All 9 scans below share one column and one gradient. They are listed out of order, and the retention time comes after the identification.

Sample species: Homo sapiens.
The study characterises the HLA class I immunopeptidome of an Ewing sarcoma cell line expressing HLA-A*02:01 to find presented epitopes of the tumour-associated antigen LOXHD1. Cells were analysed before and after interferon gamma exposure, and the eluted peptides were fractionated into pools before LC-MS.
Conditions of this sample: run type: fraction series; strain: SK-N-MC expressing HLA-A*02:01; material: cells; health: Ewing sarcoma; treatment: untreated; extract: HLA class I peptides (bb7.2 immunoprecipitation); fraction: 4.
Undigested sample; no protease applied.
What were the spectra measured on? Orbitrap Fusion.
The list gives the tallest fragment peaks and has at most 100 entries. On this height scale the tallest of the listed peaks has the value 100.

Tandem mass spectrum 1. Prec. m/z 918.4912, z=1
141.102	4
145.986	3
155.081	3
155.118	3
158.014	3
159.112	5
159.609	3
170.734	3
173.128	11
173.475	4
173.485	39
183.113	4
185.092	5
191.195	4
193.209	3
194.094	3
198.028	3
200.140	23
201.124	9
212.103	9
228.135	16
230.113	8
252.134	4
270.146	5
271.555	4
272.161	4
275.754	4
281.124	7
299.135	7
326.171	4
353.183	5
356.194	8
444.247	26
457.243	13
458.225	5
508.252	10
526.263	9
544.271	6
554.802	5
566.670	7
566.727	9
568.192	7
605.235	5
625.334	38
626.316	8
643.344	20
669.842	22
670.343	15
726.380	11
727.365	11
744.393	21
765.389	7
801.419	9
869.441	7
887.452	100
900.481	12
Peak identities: {"a2": 200.140, "b2": 228.135, "b3": 356.194, "y5-H2O": 444.247, "b4": 457.243, "b5-H2O": 526.263, "b5": 544.271, "b6-H2O": 625.334, "b6-NH3": 626.316, "b6": 643.344, "b7-H2O": 726.380, "b7-NH3": 727.365, "b7": 744.393, "b8": 801.419, "parent-H2O": 900.481}
Leading candidate: NIQTSVTGV, very high
Recorded at 52.5 min

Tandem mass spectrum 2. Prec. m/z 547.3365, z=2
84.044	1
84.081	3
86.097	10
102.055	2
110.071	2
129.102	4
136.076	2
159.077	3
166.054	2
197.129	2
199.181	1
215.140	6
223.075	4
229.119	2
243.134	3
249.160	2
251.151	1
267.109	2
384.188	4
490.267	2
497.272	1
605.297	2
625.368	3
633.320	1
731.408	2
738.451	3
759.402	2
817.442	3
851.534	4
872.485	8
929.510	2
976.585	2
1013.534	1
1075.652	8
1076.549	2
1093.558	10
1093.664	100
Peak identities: {"immonium E-H2O": 84.044, "immonium K-NH3": 84.081, "immonium L/I": 86.097, "a1": 102.055, "immonium H": 110.071, "a2": 215.140, "y2-H2O": 229.119, "b2": 243.134, "y3": 384.188, "y4": 497.272, "y5": 625.368, "y6": 738.451, "y7": 851.534, "b8": 976.585, "parent": 1093.664}
Leading candidate: ELLLKIHEV, very high
Apparently also in the isolation window: KVDFPTAIGM[Oxidation], 2+, precursor 547.78. Ions: y1 166.054, y2 223.075, b4 490.267, y6 605.297, b7 759.402, b8 872.485, b9 929.510
Recorded at 60.3 min

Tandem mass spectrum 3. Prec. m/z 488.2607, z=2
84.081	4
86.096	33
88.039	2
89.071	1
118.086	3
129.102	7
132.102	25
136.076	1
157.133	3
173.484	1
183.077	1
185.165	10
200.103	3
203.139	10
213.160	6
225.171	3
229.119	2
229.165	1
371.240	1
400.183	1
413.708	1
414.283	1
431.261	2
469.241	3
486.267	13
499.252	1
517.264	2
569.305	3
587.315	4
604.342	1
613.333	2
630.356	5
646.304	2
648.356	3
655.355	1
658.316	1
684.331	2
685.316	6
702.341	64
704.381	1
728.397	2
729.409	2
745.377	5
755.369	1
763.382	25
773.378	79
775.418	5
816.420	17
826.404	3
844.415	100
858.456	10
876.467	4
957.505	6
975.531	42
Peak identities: {"immonium L/I": 86.096, "immonium D": 88.039, "y1": 132.102, "y2": 203.139, "b3": 371.240, "b8-H2O++": 413.708, "b4-NH3": 469.241, "b4": 486.267, "b5-H2O": 569.305, "b5": 587.315, "b6-H2O": 684.331, "b6-NH3": 685.316, "b6": 702.341, "b7-H2O": 755.369, "b7": 773.378, "a8": 816.420, "b8-H2O": 826.404, "b8": 844.415}
Leading candidate: RLTDTDAAI, very high
Apparently also in the isolation window: VLDSKSVEV, 2+, precursor 488.27. Ions: y1 118.086, b2 213.160, y6 648.356, b7 729.409, y7 763.382, b8 858.456, y8 876.467
Recorded at 41.8 min

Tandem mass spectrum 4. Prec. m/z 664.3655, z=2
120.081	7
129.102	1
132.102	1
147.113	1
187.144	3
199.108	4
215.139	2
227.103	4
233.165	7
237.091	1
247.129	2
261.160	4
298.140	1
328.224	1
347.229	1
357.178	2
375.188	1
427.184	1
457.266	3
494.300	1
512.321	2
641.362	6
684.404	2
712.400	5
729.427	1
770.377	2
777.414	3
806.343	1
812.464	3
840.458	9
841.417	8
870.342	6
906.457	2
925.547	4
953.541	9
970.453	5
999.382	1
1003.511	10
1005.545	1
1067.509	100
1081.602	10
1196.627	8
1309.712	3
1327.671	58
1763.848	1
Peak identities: {"y1": 132.102, "y2": 247.129, "y3-H2O": 357.178, "y3": 375.188, "b4": 512.321, "b5": 641.362, "a6": 684.404, "b6": 712.400, "a7": 812.464, "b7": 840.458, "a8": 925.547, "b8": 953.541, "b9": 1081.602, "b10": 1196.627}
Leading candidate: RLLEEAQLQDL, very high
Apparently also in the isolation window: FLPEAEM[Oxidation]FSLK, 2+, precursor 664.34. Ions: y1 147.113, b2 261.160, y3 347.229, y4 494.300, y6 770.377, y7 841.417, y8 970.453, y9 1067.509
Recorded at 72.7 min

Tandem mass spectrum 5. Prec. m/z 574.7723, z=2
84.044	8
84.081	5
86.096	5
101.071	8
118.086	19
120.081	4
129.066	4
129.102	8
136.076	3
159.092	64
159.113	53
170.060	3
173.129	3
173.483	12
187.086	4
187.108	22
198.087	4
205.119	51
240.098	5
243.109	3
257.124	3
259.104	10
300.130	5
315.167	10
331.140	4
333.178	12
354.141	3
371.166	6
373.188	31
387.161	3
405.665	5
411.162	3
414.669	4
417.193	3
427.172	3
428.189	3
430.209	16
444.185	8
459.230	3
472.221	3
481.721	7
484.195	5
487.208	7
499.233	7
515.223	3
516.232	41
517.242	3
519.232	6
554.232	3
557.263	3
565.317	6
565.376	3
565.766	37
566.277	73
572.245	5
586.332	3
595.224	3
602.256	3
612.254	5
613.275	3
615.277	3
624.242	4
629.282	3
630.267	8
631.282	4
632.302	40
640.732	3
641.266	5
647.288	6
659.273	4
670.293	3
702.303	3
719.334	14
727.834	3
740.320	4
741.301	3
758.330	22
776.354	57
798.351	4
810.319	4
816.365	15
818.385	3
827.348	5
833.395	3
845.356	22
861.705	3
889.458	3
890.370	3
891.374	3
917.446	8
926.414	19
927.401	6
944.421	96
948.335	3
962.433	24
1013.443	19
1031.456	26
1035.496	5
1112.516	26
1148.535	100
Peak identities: {"immonium Q-NH3": 84.044, "immonium Q": 101.071, "y1": 118.086, "immonium W": 159.092, "a2": 159.113, "b2": 187.108, "y2": 205.119, "GGQ internal": 243.109, "QQ internal": 257.124, "GSGG internal": 259.104, "GGGQ internal": 300.130, "y3-H2O": 315.167, "WGS internal": 331.140, "y3": 333.178, "GGQQ internal": 371.166, "b3": 373.188, "b4": 430.209, "b5-H2O": 499.233, "b5": 517.242, "parent-H2O++": 565.766, "b7-H2O": 613.275, "y7-NH3": 615.277, "b7": 631.282, "y7": 632.302, "b8-H2O": 670.293, "y8-NH3": 702.303, "y8": 719.334, "y9": 776.354, "b9-H2O": 798.351, "b9": 816.365, "b10-H2O": 926.414, "b10-NH3": 927.401, "b10": 944.421, "y10": 962.433, "b11-H2O": 1013.443, "b11": 1031.456, "parent": 1148.535}
Leading candidate: SVWGSGGGQQSV, very high
Recorded at 53.3 min

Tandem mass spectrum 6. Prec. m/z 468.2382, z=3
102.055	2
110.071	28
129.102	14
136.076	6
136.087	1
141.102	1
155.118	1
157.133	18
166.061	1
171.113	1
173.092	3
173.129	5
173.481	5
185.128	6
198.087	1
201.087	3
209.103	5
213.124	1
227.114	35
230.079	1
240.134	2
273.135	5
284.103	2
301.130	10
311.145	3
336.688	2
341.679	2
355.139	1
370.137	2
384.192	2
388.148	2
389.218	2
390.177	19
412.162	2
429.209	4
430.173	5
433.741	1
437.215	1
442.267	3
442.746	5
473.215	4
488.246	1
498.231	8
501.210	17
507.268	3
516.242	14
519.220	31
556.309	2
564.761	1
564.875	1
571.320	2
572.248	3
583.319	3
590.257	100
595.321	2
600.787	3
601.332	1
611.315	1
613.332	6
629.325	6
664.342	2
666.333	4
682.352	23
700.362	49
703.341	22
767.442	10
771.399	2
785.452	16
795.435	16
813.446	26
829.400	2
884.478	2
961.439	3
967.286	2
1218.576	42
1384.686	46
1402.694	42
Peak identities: {"immonium E": 102.055, "immonium H": 110.071, "immonium Y": 136.076, "a2": 157.133, "AE-CO internal": 173.092, "b2": 185.128, "AE internal": 201.087, "y2-H2O": 209.103, "b4-NH3++": 213.124, "y2": 227.114, "YH-CO internal": 273.135, "YH internal": 301.130, "b8-H2O++": 341.679, "y3": 390.177, "EYH-H2O internal": 412.162, "EYH internal": 430.173, "b10-H2O++": 433.741, "b4": 442.267, "b10++": 442.746, "y4-H2O": 501.210, "b11++": 507.268, "y4": 519.220, "b6": 556.309, "y5-H2O": 572.248, "y5": 590.257, "b7-H2O": 595.321, "y12-H2O++": 600.787, "b7": 613.332, "y13++": 666.333, "b8-H2O": 682.352, "b8": 700.362, "y6": 703.341, "a9": 785.452, "b9-H2O": 795.435, "b9": 813.446, "b10": 884.478, "y10": 961.439, "y12": 1218.576, "parent": 1402.694}
Leading candidate: ALKEGGGSLAEYHA, very high
Recorded at 36.6 min

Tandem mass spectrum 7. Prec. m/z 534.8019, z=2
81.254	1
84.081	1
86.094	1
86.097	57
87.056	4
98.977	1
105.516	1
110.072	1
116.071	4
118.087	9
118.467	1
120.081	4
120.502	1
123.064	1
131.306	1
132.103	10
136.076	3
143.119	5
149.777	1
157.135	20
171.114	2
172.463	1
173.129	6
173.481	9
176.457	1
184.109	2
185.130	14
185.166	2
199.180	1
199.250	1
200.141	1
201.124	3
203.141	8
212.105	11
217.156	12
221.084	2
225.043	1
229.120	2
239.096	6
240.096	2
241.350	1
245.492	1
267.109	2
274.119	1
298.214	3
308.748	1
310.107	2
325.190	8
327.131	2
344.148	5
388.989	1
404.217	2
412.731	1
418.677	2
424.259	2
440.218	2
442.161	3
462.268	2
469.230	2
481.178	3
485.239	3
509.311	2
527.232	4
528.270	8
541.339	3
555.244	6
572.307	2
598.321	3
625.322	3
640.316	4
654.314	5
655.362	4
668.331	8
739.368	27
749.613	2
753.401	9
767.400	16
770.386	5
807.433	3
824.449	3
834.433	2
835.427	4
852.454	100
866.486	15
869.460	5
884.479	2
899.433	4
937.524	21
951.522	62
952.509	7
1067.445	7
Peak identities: {"immonium L/I": 86.097, "immonium N": 87.056, "y1": 118.087, "a2": 157.135, "PN-CO internal": 184.109, "b2": 185.130, "ID-CO internal": 201.124, "PN internal": 212.105, "y2": 217.156, "ID internal": 229.120, "b3": 298.214, "PNL internal": 325.190, "DPN internal": 327.131, "IDD internal": 344.148, "PNLV internal": 424.259, "DPNL internal": 440.218, "DDPN internal": 442.161, "b5": 528.270, "y5": 541.339, "b6": 625.322, "b7": 739.368, "b8-NH3": 835.427, "b8": 852.454, "y8": 884.479, "b9": 951.522}
Leading candidate: AIIDDPNLVV, very high
Recorded at 87.3 min

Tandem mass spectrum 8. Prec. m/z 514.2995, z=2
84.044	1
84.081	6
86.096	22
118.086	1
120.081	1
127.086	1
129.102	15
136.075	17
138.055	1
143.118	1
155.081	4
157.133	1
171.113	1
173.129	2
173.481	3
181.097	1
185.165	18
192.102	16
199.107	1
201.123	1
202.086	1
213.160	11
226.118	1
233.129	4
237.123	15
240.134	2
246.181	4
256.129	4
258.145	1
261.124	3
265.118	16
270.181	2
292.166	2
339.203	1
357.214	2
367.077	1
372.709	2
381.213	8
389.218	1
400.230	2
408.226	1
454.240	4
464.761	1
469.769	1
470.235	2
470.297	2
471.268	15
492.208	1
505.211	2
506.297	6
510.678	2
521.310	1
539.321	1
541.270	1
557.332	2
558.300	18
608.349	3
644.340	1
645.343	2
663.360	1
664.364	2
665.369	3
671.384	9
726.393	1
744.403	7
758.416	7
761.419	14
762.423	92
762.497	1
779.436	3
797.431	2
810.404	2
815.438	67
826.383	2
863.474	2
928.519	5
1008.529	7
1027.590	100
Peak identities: {"immonium L/I": 86.096, "a2": 185.165, "b2": 213.160, "PGA internal": 226.118, "LGS-H2O internal": 240.134, "LGS internal": 258.145, "b3": 270.181, "b4-H2O": 339.203, "b4": 357.214, "y9++": 408.226, "y5-NH3": 454.240, "y10++": 464.761, "b5": 470.297, "y5": 471.268, "b6-H2O": 539.321, "y6-NH3": 541.270, "b6": 557.332, "y6": 558.300, "y7": 671.384, "y8": 758.416, "y9-H2O": 797.431, "y9": 815.438, "y10": 928.519, "parent": 1027.590}
Leading candidate: VLGSLSPGARA, very high
Recorded at 42.4 min

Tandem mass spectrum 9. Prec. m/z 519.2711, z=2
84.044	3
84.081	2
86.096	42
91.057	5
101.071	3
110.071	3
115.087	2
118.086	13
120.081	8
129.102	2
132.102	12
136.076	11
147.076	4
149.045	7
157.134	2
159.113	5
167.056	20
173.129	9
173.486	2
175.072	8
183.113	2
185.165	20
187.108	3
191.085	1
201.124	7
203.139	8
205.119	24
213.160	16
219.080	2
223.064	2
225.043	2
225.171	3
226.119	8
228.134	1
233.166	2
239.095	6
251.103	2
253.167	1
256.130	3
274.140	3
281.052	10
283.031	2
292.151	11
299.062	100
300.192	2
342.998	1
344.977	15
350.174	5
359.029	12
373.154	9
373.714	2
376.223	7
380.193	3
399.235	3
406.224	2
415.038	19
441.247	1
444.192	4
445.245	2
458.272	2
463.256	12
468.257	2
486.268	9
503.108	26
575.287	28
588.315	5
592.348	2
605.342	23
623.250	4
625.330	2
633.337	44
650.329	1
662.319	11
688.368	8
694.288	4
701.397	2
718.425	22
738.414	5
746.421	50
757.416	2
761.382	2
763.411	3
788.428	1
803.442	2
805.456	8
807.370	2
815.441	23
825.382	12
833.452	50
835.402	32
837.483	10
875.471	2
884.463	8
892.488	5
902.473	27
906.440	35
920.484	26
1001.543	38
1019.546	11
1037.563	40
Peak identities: {"immonium Q-NH3": 84.044, "immonium L/I": 86.096, "immonium Q": 101.071, "y1": 132.102, "immonium Y": 136.076, "a2": 185.165, "y2": 203.139, "b2": 213.160, "y3": 350.174, "PQM[Oxidation] internal": 373.154, "b3": 376.223, "PQM[Oxidation]A internal": 444.192, "b4-H2O": 445.245, "b4": 463.256, "y5": 575.287, "y6": 662.319, "b6": 688.368, "y7-CH4SO": 761.382, "y7-H2O": 807.370, "y7": 825.382, "b7": 835.402, "b8": 906.440}
Leading candidate: VLYSPQM[Oxidation]AL, very high
Apparently also in the isolation window: SLVIEHIQV, 2+, precursor 519.30. Ions: y1 118.086, b2 201.124, b3 300.192, y5 625.330, y6 738.414, y7 837.483
Recorded at 69.5 min